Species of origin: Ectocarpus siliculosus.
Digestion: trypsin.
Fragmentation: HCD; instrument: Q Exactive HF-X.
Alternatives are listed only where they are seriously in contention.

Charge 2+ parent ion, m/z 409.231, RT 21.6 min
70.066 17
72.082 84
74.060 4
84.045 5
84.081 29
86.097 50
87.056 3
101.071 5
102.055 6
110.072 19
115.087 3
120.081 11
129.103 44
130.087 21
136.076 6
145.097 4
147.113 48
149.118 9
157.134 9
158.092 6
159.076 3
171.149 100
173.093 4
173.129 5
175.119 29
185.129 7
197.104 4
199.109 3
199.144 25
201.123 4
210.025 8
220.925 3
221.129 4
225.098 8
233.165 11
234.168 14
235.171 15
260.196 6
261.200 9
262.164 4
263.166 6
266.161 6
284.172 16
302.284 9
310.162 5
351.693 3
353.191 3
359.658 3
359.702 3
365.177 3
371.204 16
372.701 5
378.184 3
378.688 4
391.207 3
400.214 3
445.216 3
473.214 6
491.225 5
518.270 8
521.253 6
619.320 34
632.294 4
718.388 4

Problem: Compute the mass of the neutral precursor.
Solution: The expression (m/z − 1.00728) × 2 evaluates to 816.447 Da.

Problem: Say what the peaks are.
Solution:
| m/z | ion |
|---|---|
| 147.113 | y1+ +K |
| 284.172 | y2+ +H |
| 371.204 | y3+ +S |
| 518.270 | y4+ +F |
| 619.320 | y5+ +T |
| 310.162 | y5++ |
| 718.388 | y6+ +V |
| 359.702 | y6++ |
| 199.144 | b2+ +VV |
| 129.103 | y1-H2O+ |
| 130.087 | y1-NH3+ |
| 266.161 | y2-H2O+ |
| 353.191 | y3-H2O+ |
| 171.149 | a2+ |
| 173.129 | int VT-CO |
| 197.104 | int SH-CO |
| 201.123 | int VT |
| 225.098 | int SH |
| 473.214 | int TFSH |
| 72.082 | imm(V) |
| 74.060 | imm(T) |
| 84.081 | imm(K-NH3) |
| 110.072 | imm(H) |
| 120.081 | imm(F) |

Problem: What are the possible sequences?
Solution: VVTFSHK, 99%

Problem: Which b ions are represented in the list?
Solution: b2.